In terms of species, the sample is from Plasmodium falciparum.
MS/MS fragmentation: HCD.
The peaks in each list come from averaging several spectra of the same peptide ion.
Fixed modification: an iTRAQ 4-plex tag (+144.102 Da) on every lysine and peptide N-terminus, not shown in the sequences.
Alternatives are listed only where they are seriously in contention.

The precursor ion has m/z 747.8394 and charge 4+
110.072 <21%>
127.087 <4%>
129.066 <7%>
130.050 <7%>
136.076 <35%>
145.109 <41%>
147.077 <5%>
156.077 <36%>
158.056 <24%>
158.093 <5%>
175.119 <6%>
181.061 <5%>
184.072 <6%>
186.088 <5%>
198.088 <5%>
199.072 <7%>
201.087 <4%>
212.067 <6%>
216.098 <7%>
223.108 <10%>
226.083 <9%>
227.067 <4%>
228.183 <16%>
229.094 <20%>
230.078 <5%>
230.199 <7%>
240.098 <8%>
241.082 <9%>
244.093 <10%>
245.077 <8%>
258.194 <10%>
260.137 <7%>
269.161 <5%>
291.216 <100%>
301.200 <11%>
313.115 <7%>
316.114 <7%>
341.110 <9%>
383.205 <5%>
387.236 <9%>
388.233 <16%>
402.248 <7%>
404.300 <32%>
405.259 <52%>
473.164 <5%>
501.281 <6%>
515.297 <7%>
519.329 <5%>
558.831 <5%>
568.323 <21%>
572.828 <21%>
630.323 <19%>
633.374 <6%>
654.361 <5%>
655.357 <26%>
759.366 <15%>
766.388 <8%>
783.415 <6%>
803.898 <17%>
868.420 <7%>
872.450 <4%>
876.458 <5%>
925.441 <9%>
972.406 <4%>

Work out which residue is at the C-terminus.
Lysine, symbol K.

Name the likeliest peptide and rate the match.
LEQDELKYS(+79.97)DDENEEQSYNK
Est. probability: 99%

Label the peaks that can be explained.
291.216: y1; 405.259: y2; 145.109: intact tag; 136.076: Y immonium; 655.357: y4; 572.828: b7++; 568.323: y3; 630.323: b4; 803.898: b11-H3PO4++; 388.233: y2-NH3; 759.366: b5; 258.194: b1; 244.093: int QD; 925.441: b13-H3PO4++; 387.236: b2; 245.077: int DE; 766.388: y5-NH3; 515.297: b3; 230.199: a1; 216.098: int QS; 868.420: b12-H3PO4++; 783.415: y5; 198.088: int QS-H2O; 383.205: y5-H2O++; 654.361: b8++; 227.067: int DE-H2O; 872.450: b6

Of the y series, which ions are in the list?
y1, y2, y3, y4 and y5.